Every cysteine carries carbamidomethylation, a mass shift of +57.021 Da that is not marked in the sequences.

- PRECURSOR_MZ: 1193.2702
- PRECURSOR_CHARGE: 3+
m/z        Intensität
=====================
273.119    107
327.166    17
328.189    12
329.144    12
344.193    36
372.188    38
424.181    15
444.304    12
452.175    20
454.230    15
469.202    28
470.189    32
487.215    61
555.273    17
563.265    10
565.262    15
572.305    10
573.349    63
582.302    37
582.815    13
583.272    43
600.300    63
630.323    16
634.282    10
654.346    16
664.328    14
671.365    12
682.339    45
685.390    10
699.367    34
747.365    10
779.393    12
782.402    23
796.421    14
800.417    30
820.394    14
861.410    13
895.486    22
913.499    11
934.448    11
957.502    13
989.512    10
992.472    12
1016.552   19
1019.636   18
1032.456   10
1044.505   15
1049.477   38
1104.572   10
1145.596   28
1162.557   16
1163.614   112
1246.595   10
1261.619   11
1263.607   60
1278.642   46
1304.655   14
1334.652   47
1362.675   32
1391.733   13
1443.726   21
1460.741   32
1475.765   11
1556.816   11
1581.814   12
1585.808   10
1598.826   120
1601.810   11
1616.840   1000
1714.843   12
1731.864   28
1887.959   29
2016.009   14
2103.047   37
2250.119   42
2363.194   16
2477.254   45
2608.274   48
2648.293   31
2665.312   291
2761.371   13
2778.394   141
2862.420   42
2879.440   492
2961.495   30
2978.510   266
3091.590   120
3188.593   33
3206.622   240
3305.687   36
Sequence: TGNVDLVTLGMNLFSQGVDPQIDFSQIDEIRR (very high, 99%)
Modifications: none; Matched intensity: 86%; Bonds covered: 22 of 31; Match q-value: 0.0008; From protein: 2-isopropylmalate synthase (leuA3, A0ABY3Z7C7); Position in protein: 306-337; Organism: Streptomyces rimosus; Measured neutral mass: 3576.789 Da
Matched peaks:
* 273.119 = b3
* 328.189 = internal VDL
* 329.144 = internal NVD
* 344.193 = a4
* 372.188 = b4
* 444.304 = y3
* 454.230 = internal DPQI
* 469.202 = b5-H2O
* 470.189 = b5-NH3
* 487.215 = b5
* 572.305 = a6
* 573.349 = y4
* 583.272 = b6-NH3
* 600.300 = b6
* 682.339 = b7-NH3
* 699.367 = b7
* 782.402 = b8-H2O
* 800.417 = b8
* 895.486 = b9-H2O
* 913.499 = b9
* 1016.552 = y8
* 1145.596 = y9-H2O
* 1163.614 = y9
* 1261.619 = y10-NH3
* 1278.642 = y10
* 1304.655 = y22(2+)
* 1391.733 = y11
* 1475.765 = b14
* 1598.826 = y13-H2O
* 1616.840 = y13
* 1714.843 = y14-NH3
* 1731.864 = y14
* 1887.959 = y16
* 2016.009 = y17
* 2103.047 = y18
* 2250.119 = y19
* 2363.194 = y20
* 2477.254 = y21
* 2608.274 = y22
* 2648.293 = y23-NH3
* 2665.312 = y23
* 2761.371 = y24-NH3
* 2778.394 = y24
* 2862.420 = y25-NH3
* 2879.440 = y25
* 2961.495 = y26-NH3
* 2978.510 = y26
* 3091.590 = y27
* 3188.593 = y28-H2O
* 3206.622 = y28
* 3305.687 = y29

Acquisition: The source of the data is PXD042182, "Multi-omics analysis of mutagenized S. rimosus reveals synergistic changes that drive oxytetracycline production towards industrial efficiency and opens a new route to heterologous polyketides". The sample was prepared from Streptomyces rimosus subsp. rimosus. Recorded for this sample: material: cells. Peptides were produced with trypsin as the protease. Analysis was carried out on Q Exactive HF. These are deconvoluted peaks, so an ion of higher charge, the precursor included, can appear at its 1+ m/z.